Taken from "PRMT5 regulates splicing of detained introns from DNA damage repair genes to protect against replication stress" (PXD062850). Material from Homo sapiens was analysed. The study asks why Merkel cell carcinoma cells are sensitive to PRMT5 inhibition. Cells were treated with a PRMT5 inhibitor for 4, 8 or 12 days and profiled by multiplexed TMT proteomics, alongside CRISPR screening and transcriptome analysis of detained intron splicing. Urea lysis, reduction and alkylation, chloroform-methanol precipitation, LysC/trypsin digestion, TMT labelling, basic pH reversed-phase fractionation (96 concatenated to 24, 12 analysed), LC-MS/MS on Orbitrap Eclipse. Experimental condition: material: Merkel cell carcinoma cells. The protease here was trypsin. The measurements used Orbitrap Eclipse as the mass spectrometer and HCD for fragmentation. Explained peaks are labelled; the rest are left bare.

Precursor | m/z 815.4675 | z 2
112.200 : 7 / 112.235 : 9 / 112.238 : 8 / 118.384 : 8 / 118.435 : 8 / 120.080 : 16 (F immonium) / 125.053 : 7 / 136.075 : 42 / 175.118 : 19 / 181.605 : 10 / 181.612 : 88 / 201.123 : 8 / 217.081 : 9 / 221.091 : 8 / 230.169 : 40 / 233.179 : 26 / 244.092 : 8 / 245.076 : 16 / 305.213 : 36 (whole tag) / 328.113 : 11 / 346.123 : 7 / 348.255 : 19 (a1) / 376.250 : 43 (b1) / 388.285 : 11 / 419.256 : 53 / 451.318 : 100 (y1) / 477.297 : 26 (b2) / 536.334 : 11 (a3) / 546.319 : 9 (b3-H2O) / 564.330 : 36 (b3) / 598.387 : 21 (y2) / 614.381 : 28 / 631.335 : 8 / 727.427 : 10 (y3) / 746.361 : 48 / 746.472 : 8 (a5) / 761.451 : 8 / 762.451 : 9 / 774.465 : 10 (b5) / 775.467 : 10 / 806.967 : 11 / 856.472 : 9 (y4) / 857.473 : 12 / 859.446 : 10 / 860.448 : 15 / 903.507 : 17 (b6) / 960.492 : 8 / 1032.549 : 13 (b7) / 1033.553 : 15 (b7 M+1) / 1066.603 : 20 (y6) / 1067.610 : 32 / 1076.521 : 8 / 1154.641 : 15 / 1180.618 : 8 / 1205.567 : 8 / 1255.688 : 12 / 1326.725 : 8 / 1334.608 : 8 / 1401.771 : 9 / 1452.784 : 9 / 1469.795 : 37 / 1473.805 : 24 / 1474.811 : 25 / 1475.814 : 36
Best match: (tmtpro)-ATSPLEEFK(tmtpro) [secure]
Mods: a TMTpro tag on the N-terminus and a TMTpro tag on K9 | Theoretical neutral mass: 1628.9271 Da | Share of listed intensity explained: 34% | Precursor neutral mass: 1628.920 Da | Cleavage: one end was not made by the enzyme | Order not shown by the fragments: P4-L5